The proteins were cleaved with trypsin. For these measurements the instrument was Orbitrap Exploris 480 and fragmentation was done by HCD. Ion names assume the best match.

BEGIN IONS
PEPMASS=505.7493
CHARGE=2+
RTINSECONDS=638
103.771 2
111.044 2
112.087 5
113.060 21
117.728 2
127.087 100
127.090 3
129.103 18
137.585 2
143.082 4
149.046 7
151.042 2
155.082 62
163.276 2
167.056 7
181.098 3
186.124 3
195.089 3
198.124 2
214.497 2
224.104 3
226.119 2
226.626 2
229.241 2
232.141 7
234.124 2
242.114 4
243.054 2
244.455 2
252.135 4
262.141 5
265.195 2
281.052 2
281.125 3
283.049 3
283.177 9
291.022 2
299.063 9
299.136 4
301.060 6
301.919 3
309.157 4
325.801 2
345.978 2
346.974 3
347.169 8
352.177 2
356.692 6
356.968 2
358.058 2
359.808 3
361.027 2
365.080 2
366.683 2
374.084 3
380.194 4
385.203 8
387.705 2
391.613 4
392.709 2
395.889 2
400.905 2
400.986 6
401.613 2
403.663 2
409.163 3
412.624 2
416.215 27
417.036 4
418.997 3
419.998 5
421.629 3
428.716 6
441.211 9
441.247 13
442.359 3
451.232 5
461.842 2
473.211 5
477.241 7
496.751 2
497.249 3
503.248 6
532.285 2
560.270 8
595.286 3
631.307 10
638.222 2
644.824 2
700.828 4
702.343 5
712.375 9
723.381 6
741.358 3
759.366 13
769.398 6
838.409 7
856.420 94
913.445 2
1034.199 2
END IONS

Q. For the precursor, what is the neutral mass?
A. 1009.484 Da, calculated as (m/z − 1.00728) × 2.

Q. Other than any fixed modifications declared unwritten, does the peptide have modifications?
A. Negative.

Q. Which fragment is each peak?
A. 127.087 (a2) | 143.082 (internal AA) | 155.082 (b2) | 186.124 (internal GK) | 224.104 (internal GSP-H2O) | 226.119 (internal PGA) | 234.124 (b3-H2O) | 242.114 (internal GSP) | 252.135 (b3) | 262.141 (y2) | 283.177 (internal PGK) | 299.136 (internal GSPG) | 309.157 (b4) | 380.194 (b5) | 416.215 (y4) | 428.716 (y10++) | 441.211 (internal PGAAGS) | 451.232 (b6) | 477.241 (y11++) | 503.248 (y5) | 560.270 (y6) | 595.286 (b8) | 631.307 (y7) | 702.343 (y8) | 741.358 (y9-H2O) | 759.366 (y9) | 838.409 (y10-H2O) | 856.420 (y10)

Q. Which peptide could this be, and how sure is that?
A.
1) GPPGAAGSPGKD 99%

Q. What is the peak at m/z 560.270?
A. mz=560.270; ion=y6; description=the last 6 residues (GSPGKD), charge 1+